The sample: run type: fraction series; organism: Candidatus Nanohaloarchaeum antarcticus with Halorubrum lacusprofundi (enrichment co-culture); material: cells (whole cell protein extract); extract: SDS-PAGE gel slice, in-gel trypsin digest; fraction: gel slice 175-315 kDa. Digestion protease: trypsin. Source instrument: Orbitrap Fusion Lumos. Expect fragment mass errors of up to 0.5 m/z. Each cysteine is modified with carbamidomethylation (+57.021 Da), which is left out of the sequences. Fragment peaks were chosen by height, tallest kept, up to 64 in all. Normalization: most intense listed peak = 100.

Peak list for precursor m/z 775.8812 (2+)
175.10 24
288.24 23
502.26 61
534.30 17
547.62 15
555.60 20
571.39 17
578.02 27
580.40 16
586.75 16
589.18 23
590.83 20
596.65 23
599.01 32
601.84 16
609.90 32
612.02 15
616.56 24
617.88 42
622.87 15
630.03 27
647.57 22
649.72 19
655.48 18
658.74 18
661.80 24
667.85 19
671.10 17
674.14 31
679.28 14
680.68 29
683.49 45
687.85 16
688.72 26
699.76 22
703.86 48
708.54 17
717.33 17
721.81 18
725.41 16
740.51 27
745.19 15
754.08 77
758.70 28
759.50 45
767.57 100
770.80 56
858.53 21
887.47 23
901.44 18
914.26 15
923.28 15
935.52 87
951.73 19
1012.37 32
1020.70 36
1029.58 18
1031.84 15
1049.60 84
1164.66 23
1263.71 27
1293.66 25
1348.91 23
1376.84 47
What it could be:
- TREDNPSTQYALR (very strong, 99%)
Modified residues: none
Chemical formula: C64H103N21O24
Monoisotopic mass: 1549.7485 Da
Intensity explained: 26%
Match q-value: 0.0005
Peak identities: 175.10 = y1 +R, 288.24 = y2 +L, 935.52 = y8, 1049.60 = y9 +N, 1164.66 = y10 +D, 1293.66 = y11 +E, 647.57 = y11^2+, 725.41 = y12^2+ +R, 502.26 = b4, 901.44 = b8, 1029.58 = b9 +Q, 1263.71 = b11 +YA, 1376.84 = b12 +L